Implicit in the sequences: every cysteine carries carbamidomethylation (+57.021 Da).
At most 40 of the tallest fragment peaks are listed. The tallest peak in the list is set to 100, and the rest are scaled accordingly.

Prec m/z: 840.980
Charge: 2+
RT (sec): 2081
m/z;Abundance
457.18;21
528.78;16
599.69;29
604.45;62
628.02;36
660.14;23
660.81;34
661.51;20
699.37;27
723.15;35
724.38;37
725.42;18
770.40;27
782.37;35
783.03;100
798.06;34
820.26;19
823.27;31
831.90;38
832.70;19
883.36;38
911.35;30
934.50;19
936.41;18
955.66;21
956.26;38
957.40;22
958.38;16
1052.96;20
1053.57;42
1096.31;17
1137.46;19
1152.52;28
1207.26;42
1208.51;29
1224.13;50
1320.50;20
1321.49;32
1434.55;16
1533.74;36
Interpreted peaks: y4 at 457.18, y6 at 699.37, y7 at 770.40, y8 at 883.36, y10 at 1053.57, y11 at 1152.52, b6 at 628.02, b9 at 911.35, b11 at 1096.31, b13 at 1321.49, precursor-H2O²⁺ at 831.90
Best candidate: ICGVVVGIIANQPNVK 99%
PTMs: only the fixed ones | Formula: C74H129N21O21S | Monoisotopic mass: 1679.9393 Da | Bond coverage: 8 of 15 | Protein: Carboxyl transferase (Amuc_0201, B2UM96) | Location: 318-333

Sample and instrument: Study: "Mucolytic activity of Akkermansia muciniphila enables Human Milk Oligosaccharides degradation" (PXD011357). Source organism: Akkermansia muciniphila ATCC BAA-835. Proteins were cut into peptides with trypsin. The fragmentation method was CID, and the measurements were made on LTQ Orbitrap. Fragment m/z values are accurate only to about 0.5.